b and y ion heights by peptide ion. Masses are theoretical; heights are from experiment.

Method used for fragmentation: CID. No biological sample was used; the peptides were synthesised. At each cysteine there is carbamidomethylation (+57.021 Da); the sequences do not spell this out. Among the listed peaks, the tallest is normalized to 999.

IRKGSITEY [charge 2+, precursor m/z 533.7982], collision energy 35
- ion 182.0812: 160 "y1"
- ion 270.1924: 90 "b2"
- ion 271.6741: 10 "b5++"
- ion 311.1237: 40 "y2"
- ion 328.2161: 40 "b6++"
- ion 378.7400: 90 "b7++"
- ion 398.2874: 130 "b3"
- ion 399.2056: 20 "y7++"
- ion 412.1714: 210 "y3"
- ion 443.2613: 999 "b8++"
- ion 455.3089: 40 "b4"
- ion 477.2562: 40 "y8++"
- ion 525.2555: 500 "y4"
- ion 542.3409: 40 "b5"
- ion 655.4250: 410 "b6"
- ion 756.4727: 230 "b7"
- ion 797.4039: 120 "y7"
- ion 885.5153: 150 "b8"

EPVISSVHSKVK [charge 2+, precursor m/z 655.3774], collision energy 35
- ion 246.1812: 91 "y2"
- ion 326.1711: 30 "b3"
- ion 374.2762: 45 "y3"
- ion 436.2534: 76 "y8++"
- ion 439.2551: 61 "b4"
- ion 461.3082: 227 "y4"
- ion 492.7955: 257 "y9++"
- ion 526.2871: 30 "b5"
- ion 532.7904: 106 "b10++"
- ion 542.3297: 288 "y10++"
- ion 582.3246: 227 "b11++"
- ion 590.8561: 954 "y11++"
- ion 598.3671: 363 "y5"
- ion 613.3192: 76 "b6"
- ion 697.4355: 136 "y6"
- ion 712.3876: 30 "b7"
- ion 784.4676: 348 "y7"
- ion 849.4465: 91 "b8"
- ion 871.4996: 999 "y8"
- ion 936.4785: 30 "b9"
- ion 984.5837: 288 "y9"
- ion 1064.5735: 61 "b10"
- ion 1083.6521: 76 "y10"
- ion 1163.6418: 151 "b11"

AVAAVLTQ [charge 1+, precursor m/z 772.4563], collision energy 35
- ion 242.1499: 50 "b3"
- ion 248.1241: 20 "y2"
- ion 313.1870: 170 "b4"
- ion 361.2082: 70 "y3"
- ion 412.2554: 410 "b5"
- ion 460.2766: 90 "y4"
- ion 525.3395: 839 "b6"
- ion 531.3137: 70 "y5"
- ion 602.3508: 120 "y6"
- ion 626.3872: 999 "b7"

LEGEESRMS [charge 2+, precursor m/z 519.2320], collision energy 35
- ion 237.0903: 30 "y2"
- ion 243.1339: 270 "b2"
- ion 300.1554: 30 "b3"
- ion 393.1915: 60 "y3"
- ion 401.1905: 70 "b7++"
- ion 429.1980: 190 "b4"
- ion 462.6900: 60 "y8++"
- ion 466.7108: 240 "b8++"
- ion 480.2235: 140 "y4"
- ion 558.2406: 30 "b5"
- ion 609.2661: 220 "y5"
- ion 645.2726: 20 "b6"
- ion 738.3087: 50 "y6"
- ion 795.3301: 999 "y7"
- ion 801.3737: 100 "b7"
- ion 924.3727: 70 "y8"
- ion 932.4142: 30 "b8"

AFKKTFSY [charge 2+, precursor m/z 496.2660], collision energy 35
- ion 182.0812: 315 "y1"
- ion 219.1128: 189 "b2"
- ion 269.1132: 273 "y2"
- ion 347.2078: 53 "b3"
- ion 362.2130: 32 "b6++"
- ion 387.2133: 589 "y6++"
- ion 405.7291: 368 "b7++"
- ion 416.1816: 74 "y3"
- ion 460.7475: 883 "y7++"
- ion 475.3027: 74 "b4"
- ion 517.2293: 32 "y4"
- ion 576.3504: 74 "b5"
- ion 645.3243: 652 "y5"
- ion 723.4188: 263 "b6"
- ion 773.4192: 999 "y6"
- ion 810.4509: 294 "b7"
- ion 920.4876: 21 "y7"

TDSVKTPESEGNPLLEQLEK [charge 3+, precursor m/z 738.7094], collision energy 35
- ion 217.0819: 30 "b2"
- ion 259.1526: 30 "y4++"
- ion 266.1423: 10 "b5++"
- ion 276.1554: 50 "y2"
- ion 304.1139: 30 "b3"
- ion 323.6740: 20 "y5++"
- ion 365.1925: 30 "b7++"
- ion 380.2160: 20 "y6++"
- ion 389.2395: 60 "y3"
- ion 403.1823: 50 "b4"
- ion 429.7138: 20 "b8++"
- ion 436.7580: 20 "y7++"
- ion 473.2298: 30 "b9++"
- ion 485.2844: 999 "y8++"
- ion 517.2980: 190 "y4"
- ion 531.2773: 90 "b5"
- ion 537.7511: 70 "b10++"
- ion 542.3058: 90 "y9++"
- ion 566.2618: 80 "b11++"
- ion 570.8166: 150 "y10++"
- ion 623.2833: 310 "b12++"
- ion 632.3250: 130 "b6"
- ion 635.3379: 30 "y11++"
- ion 646.3406: 450 "y5"
- ion 671.8097: 80 "b13++"
- ion 678.8539: 160 "y12++"
- ion 728.3517: 160 "b14++"
- ion 729.3777: 579 "b7"
- ion 743.3752: 20 "y13++"
- ion 759.4247: 380 "y6"
- ion 784.8937: 250 "b15++"
- ion 791.9016: 60 "y14++"
- ion 842.4254: 140 "y15++"
- ion 849.4150: 230 "b16++"
- ion 858.4203: 110 "b8"
- ion 872.5088: 150 "y7"
- ion 906.4729: 170 "y16++"
- ion 913.4443: 160 "b17++"
- ion 945.4524: 150 "b9"
- ion 956.0071: 90 "y17++"
- ion 969.5615: 919 "y8"
- ion 999.5231: 360 "y18++"
- ion 1034.5077: 380 "b19++"
- ion 1057.0366: 30 "y19++"
- ion 1074.4950: 80 "b10"
- ion 1083.6045: 70 "y9"
- ion 1131.5165: 90 "b11"
- ion 1140.6259: 70 "y10"
- ion 1245.5593: 270 "b12"
- ion 1269.6685: 10 "y11"

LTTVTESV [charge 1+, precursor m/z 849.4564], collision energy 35
- ion 316.1867: 41 "b3"
- ion 334.1609: 27 "y3"
- ion 415.2551: 137 "b4"
- ion 435.2086: 205 "y4"
- ion 516.3028: 192 "b5"
- ion 534.2770: 110 "y5"
- ion 635.3246: 260 "y6"
- ion 645.3454: 931 "b6"
- ion 732.3774: 999 "b7"
- ion 736.3723: 14 "y7"

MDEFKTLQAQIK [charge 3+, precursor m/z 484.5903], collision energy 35
- ion 247.0747: 80 "b2"
- ion 376.1173: 20 "b3"
- ion 433.2098: 10 "b7++"
- ion 459.2926: 50 "y4"
- ion 465.2926: 30 "y8++"
- ion 538.8268: 90 "y9++"
- ion 587.3511: 60 "y5"
- ion 603.3481: 440 "y10++"
- ion 653.3290: 20 "b11++"
- ion 660.8615: 999 "y11++"
- ion 801.4828: 20 "y7"

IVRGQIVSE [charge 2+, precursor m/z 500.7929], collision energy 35
- ion 148.0604: 50 "y1"
- ion 213.1598: 30 "b2"
- ion 235.0925: 490 "y2"
- ion 334.1609: 120 "y3"
- ion 369.2609: 130 "b3"
- ion 383.7503: 110 "b7++"
- ion 394.7167: 20 "y7++"
- ion 426.2823: 40 "b4"
- ion 427.2664: 130 "b8++"
- ion 444.2509: 180 "y8++"
- ion 447.2449: 50 "y4"
- ion 554.3409: 70 "b5"
- ion 575.3035: 20 "y5"
- ion 632.3250: 30 "y6"
- ion 667.4250: 280 "b6"
- ion 766.4934: 999 "b7"
- ion 788.4261: 70 "y7"
- ion 853.5254: 170 "b8"

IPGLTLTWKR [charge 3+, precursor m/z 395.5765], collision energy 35
- ion 211.1441: 20 "b2"
- ion 352.2161: 30 "y5++"
- ion 487.7927: 170 "y8++"
- ion 536.3191: 999 "y9++"

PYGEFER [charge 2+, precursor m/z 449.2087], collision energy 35
- ion 175.1190: 40 "y1"
- ion 261.1234: 170 "b2"
- ion 304.1616: 10 "y2"
- ion 318.1448: 20 "b3"
- ion 400.6823: 10 "y6++"
- ion 580.2725: 40 "y4"
- ion 637.2940: 999 "y5"
- ion 723.2985: 20 "b6"
- ion 800.3574: 290 "y6"